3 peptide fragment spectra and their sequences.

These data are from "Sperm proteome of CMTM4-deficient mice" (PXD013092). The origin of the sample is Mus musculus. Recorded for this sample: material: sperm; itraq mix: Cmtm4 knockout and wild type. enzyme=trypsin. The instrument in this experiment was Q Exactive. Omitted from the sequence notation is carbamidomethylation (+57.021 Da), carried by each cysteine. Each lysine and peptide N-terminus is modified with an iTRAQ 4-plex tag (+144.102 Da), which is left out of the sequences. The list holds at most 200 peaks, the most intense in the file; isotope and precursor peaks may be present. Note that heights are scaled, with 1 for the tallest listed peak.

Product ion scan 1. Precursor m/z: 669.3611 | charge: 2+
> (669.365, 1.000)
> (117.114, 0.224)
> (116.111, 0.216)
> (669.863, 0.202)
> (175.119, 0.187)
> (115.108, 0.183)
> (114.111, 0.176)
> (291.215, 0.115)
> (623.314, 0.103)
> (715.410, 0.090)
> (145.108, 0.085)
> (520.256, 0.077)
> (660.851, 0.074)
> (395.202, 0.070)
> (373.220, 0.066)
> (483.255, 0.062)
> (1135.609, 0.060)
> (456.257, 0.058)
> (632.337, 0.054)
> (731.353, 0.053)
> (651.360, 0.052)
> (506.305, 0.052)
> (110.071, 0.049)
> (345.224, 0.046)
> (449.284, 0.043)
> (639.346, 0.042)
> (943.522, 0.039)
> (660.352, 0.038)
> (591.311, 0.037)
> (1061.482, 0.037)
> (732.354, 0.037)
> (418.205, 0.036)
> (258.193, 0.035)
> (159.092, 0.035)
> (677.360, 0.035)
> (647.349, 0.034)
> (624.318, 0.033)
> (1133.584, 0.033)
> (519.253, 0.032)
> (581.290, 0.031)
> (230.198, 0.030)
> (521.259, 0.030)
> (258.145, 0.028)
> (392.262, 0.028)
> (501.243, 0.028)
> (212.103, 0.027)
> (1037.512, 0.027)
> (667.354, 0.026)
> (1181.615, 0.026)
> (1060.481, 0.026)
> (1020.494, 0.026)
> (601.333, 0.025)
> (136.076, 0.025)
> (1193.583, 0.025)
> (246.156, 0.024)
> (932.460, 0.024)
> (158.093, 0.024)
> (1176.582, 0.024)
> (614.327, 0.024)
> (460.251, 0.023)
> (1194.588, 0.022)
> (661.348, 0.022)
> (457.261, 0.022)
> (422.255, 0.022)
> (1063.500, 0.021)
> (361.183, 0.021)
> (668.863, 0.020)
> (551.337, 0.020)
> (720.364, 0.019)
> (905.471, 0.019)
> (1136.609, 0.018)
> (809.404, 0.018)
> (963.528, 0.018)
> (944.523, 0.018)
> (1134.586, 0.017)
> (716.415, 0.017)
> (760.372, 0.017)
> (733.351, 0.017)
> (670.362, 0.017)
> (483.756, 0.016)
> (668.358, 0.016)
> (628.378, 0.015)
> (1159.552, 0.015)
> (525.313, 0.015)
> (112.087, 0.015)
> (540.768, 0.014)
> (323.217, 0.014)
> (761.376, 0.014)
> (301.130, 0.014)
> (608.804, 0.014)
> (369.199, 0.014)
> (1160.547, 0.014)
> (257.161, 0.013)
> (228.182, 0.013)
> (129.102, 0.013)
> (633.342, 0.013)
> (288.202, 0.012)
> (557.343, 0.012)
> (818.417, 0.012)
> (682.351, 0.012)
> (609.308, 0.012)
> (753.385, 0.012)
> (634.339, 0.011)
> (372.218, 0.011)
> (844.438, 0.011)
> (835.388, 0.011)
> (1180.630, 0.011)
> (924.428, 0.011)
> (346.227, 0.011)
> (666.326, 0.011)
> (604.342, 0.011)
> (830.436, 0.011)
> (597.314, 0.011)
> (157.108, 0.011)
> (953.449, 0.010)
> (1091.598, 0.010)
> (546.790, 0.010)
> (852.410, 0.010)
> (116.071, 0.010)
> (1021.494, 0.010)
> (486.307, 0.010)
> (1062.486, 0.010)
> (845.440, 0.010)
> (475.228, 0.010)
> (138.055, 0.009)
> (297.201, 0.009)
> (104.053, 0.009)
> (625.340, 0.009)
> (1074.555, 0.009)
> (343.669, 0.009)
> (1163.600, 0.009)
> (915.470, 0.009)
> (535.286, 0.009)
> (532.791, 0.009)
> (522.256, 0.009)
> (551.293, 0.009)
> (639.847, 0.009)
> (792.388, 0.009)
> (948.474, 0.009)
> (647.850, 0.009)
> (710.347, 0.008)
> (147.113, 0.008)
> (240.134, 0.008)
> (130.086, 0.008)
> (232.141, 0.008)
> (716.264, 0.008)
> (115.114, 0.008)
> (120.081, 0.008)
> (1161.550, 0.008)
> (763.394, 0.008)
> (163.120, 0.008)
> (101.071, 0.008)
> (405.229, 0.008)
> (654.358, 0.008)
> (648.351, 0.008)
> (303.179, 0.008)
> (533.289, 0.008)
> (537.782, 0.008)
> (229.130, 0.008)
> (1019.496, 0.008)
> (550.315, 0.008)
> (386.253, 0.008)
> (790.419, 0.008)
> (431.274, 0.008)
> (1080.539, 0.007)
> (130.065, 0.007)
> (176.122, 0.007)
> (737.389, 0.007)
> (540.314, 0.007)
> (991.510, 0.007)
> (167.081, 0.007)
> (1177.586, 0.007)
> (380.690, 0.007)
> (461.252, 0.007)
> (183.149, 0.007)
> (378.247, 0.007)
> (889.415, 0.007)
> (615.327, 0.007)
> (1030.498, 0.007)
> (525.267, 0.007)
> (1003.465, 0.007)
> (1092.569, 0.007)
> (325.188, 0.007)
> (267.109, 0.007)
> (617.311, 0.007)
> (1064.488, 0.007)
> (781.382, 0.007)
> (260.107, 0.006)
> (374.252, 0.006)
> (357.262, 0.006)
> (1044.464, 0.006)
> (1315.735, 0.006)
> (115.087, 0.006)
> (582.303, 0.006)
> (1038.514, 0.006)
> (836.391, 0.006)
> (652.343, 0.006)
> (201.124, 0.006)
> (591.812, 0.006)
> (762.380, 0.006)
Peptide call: LDIDSAPITAR plus a sodium ion in place of a proton (+21.982 Da), site not determined, probability 90%
Species: Mus musculus
Peak identities: immonium R-NH3 at 112.087, reporter ion at 114.111, reporter ion at 115.108, reporter ion at 115.114, reporter ion at 116.111, reporter ion at 117.114, intact tag at 145.108, y1-H2O at 157.108, y1-NH3 at 158.093, y1 at 175.119, y1 iso1 at 176.122, y2-NH3 at 229.130, a1 at 230.198, y2 at 246.156, b1 at 258.193, b2 at 395.202, y5-NH3 at 540.314, y10++ at 540.768, y5 at 557.343, b4 at 623.314, b4 iso1 at 624.318, y6 at 628.378, prec-H2O++ at 660.352, prec-NH3++ at 660.851, prec-NH3++ iso1 at 661.348, prec++ at 669.365, prec++ iso1 at 669.863, prec++ iso2 at 670.362, a5 at 682.351, b5 at 710.347, y7 at 715.410, y7 iso1 at 716.415, a6 at 753.385, b6 at 781.382, y8 at 830.436, y9 at 943.522, y9 iso1 at 944.523, a8 at 963.528, b8 at 991.510, y10-NH3 at 1063.500, b9-H2O at 1074.555, y10 at 1080.539, b9 at 1092.569, a10 at 1135.609, a10 iso1 at 1136.609, b10 at 1163.600

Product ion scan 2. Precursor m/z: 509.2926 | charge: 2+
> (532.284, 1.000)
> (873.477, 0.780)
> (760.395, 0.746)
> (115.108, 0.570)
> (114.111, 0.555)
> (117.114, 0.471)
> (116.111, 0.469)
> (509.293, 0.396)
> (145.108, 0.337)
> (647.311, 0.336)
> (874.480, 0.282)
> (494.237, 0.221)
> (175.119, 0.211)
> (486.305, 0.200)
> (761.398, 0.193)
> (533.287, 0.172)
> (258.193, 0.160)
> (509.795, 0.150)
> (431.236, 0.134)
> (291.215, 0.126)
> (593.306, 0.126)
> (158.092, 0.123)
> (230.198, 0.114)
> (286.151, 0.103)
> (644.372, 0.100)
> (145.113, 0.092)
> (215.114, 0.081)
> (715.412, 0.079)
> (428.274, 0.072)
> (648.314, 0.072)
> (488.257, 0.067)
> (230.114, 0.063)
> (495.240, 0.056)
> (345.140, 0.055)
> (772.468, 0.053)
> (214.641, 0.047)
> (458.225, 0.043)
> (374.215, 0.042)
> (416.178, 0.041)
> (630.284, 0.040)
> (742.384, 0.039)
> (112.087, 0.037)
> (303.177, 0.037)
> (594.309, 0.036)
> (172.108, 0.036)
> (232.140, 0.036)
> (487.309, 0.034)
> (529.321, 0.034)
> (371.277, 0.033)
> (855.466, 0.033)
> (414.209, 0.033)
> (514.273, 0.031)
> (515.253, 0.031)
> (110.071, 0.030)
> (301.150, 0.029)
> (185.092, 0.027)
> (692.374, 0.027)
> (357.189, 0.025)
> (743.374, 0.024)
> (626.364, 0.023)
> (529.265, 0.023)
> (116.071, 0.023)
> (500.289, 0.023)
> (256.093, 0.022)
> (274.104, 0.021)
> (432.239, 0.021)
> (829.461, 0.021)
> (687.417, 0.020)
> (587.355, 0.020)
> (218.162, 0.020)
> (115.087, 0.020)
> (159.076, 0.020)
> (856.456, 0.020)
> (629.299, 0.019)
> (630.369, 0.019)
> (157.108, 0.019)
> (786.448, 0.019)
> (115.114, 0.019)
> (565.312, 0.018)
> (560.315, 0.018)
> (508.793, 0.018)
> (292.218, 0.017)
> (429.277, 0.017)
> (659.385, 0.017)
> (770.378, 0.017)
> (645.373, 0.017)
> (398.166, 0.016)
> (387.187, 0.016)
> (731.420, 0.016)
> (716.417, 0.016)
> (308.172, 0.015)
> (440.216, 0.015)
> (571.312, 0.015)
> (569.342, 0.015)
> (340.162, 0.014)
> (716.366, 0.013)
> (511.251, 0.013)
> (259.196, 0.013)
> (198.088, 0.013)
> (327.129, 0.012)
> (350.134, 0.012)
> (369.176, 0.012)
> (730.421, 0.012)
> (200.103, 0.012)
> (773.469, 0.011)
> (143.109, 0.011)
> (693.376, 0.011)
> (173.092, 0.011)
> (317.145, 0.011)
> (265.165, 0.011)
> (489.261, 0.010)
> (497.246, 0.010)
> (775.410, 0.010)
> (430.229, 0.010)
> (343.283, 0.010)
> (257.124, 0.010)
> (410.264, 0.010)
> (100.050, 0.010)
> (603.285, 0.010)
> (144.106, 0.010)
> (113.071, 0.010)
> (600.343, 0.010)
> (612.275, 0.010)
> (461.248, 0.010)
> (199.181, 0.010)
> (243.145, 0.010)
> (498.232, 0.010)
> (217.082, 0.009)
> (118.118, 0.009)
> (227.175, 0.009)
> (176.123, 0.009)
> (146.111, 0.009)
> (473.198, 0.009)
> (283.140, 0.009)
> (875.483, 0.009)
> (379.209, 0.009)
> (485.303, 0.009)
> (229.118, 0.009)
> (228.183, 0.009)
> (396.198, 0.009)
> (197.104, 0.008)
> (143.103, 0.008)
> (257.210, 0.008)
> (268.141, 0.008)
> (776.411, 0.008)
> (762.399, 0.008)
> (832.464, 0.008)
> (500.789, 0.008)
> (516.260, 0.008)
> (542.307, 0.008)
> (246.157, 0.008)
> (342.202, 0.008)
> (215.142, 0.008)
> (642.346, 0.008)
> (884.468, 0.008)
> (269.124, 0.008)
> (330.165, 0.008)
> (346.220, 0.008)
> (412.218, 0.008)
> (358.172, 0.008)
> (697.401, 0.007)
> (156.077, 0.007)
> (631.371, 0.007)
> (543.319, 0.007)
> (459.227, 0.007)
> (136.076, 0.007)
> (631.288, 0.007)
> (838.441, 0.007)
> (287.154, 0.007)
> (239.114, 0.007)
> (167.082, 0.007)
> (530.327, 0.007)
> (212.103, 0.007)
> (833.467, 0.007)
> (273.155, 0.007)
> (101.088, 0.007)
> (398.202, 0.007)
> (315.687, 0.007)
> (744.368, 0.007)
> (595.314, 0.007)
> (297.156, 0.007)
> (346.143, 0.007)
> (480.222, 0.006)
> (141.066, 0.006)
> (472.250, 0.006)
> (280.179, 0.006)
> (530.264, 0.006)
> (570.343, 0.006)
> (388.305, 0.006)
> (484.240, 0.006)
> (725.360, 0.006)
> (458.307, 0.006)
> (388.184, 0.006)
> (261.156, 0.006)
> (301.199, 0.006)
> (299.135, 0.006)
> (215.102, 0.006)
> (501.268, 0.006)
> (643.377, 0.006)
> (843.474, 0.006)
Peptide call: ILDTGAAGR, probability 99%
Precursor error: -2.9 ppm
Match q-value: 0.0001
Species: Mus musculus
Peak identities: immonium R-NH3 at 112.087, reporter ion at 114.111, reporter ion at 115.108, reporter ion at 115.114, reporter ion at 116.111, reporter ion at 117.114, reporter ion iso1 at 118.118, internal TG-H2O at 141.066, intact tag at 145.108, intact tag iso1 at 146.111, y1-H2O at 157.108, y1-NH3 at 158.092, internal TG at 159.076, y1 at 175.119, y1 iso1 at 176.123, internal GAA at 200.103, internal TGA-H2O at 212.103, y2-NH3 at 215.114, internal DT at 217.082, internal LD at 229.118, internal TGA at 230.114, a1 at 230.198, y2 at 232.140, internal DTG-H2O at 256.093, internal GAAG at 257.124, b1 at 258.193, b1 iso1 at 259.196, internal DTG at 274.104, y3-NH3 at 286.151, y3-NH3 iso1 at 287.154, internal TGAA at 301.150, y3 at 303.177, internal LDT at 330.165, a2 at 343.283, internal DTGA at 345.140, internal DTGA iso1 at 346.143, y4-NH3 at 357.189, b2 at 371.277, y4 at 374.215, internal LDTG at 387.187, y5-NH3 at 414.209, y5 at 431.236, y5 iso1 at 432.239, a3 at 458.307, b3 at 486.305, b3 iso1 at 487.309, prec-H2O++ at 500.289, prec-H2O++ iso1 at 500.789, prec++ at 509.293, prec++ iso1 at 509.795, y6-H2O at 514.273, y6-NH3 at 515.253, y6-NH3 iso1 at 516.260, y6 at 532.284, y6 iso1 at 533.287, b4-H2O at 569.342, b4-H2O iso1 at 570.343, b4 at 587.355, b5-H2O at 626.364, y7-H2O at 629.299, y7-NH3 at 630.284, y7-NH3 iso1 at 631.288, b5 at 644.372, b5 iso1 at 645.373, y7 at 647.311, y7 iso1 at 648.314, a6 at 687.417, b6-H2O at 697.401, b6 at 715.412, b6 iso1 at 716.417, y8-H2O at 742.384, y8-NH3 at 743.374, y8 at 760.395, y8 iso1 at 761.398, y8 iso2 at 762.399, b7 at 786.448, b8 at 843.474

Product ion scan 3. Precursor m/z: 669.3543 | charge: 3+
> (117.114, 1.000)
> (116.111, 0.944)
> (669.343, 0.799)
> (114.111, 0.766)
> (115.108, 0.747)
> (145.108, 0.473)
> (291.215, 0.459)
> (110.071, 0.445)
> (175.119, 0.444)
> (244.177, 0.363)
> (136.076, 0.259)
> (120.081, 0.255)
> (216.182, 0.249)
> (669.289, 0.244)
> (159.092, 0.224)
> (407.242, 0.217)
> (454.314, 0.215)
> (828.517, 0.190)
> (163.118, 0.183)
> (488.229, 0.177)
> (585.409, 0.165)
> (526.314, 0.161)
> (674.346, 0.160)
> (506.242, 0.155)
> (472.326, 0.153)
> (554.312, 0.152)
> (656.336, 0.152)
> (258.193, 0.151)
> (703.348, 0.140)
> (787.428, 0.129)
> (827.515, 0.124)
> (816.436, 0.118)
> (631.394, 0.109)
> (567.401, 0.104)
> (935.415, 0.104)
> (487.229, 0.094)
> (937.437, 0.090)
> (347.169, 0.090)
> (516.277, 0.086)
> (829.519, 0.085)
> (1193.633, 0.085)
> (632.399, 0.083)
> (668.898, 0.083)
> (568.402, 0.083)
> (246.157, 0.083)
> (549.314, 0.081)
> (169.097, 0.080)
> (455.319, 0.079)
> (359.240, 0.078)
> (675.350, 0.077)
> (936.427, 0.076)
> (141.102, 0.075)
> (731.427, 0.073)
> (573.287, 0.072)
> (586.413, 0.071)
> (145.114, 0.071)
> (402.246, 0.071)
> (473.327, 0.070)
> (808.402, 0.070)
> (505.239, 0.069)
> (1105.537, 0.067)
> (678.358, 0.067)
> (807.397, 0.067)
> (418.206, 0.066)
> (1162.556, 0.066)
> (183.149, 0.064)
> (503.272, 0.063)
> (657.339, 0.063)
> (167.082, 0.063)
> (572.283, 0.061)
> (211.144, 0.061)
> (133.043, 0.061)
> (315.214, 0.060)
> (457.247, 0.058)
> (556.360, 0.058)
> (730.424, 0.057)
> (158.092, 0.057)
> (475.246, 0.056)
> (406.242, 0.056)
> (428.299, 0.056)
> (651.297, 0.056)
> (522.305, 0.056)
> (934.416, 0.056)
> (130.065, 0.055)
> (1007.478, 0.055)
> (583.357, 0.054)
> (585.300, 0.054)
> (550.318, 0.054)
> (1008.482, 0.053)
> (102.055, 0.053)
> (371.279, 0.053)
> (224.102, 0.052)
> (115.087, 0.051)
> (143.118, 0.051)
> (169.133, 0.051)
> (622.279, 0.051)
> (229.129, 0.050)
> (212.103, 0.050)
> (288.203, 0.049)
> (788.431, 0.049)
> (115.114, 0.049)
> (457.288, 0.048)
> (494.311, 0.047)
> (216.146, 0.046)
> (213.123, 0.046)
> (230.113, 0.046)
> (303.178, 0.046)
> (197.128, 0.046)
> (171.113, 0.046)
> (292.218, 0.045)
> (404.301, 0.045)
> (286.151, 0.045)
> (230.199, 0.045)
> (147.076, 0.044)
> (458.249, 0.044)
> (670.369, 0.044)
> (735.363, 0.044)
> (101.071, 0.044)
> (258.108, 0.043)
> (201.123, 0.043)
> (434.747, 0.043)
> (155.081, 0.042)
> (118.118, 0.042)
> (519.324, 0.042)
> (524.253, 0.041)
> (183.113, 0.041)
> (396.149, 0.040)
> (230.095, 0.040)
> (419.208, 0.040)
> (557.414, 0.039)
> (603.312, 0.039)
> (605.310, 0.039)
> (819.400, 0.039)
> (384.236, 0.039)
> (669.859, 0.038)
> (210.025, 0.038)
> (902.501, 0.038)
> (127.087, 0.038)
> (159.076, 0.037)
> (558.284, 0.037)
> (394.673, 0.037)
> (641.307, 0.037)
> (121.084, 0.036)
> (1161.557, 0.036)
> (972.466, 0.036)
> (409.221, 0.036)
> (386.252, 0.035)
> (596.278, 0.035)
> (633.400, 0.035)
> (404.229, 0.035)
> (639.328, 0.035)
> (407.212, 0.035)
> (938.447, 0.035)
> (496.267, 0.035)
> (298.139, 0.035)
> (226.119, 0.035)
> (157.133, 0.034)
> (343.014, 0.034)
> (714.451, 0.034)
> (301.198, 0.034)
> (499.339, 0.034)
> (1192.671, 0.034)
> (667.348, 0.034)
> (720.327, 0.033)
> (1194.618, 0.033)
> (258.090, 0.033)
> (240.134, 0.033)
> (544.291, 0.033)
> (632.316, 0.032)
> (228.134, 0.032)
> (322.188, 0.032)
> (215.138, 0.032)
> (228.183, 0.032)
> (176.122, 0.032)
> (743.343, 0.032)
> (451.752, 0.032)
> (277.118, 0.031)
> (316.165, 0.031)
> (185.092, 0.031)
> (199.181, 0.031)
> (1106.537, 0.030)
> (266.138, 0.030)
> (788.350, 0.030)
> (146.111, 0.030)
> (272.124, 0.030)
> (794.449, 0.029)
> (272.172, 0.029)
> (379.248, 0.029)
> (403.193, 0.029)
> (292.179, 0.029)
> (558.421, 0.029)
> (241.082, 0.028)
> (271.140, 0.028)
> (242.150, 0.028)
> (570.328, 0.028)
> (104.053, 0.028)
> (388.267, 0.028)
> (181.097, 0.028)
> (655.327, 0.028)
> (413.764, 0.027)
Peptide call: LLTLPCGPAEEEFVQR isolated at M+3, probability 99%
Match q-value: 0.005
Species: Mus musculus
Peak identities: immonium Q at 101.071, immonium E at 102.055, reporter ion at 114.111, reporter ion at 115.108, reporter ion at 115.114, reporter ion at 116.111, reporter ion at 117.114, reporter ion iso1 at 118.118, immonium F at 120.081, immonium F iso1 at 121.084, immonium C(cam) at 133.043, intact tag at 145.108, intact tag iso1 at 146.111, y1-NH3 at 158.092, y1 at 175.119, y1 iso1 at 176.122, internal GPA at 226.119, a1 at 230.199, b1 at 258.193, y2-NH3 at 286.151, internal PAE at 298.139, y2 at 303.178, b2 at 371.279, y3-H2O at 384.236, y3 at 402.246, b3-H2O at 454.314, b3-H2O iso1 at 455.319, b3 at 472.326, b3 iso1 at 473.327, y4 at 549.314, y4 iso1 at 550.318, a4 at 557.414, a4 iso1 at 558.421, b4-H2O at 567.401, b4-H2O iso1 at 568.402, b4 at 585.409, b4 iso1 at 586.413, y5 at 678.358, y6 at 807.397, y6 iso1 at 808.402, y8 at 1007.478, y8 iso1 at 1008.482, y10 at 1161.557, y10 iso1 at 1162.556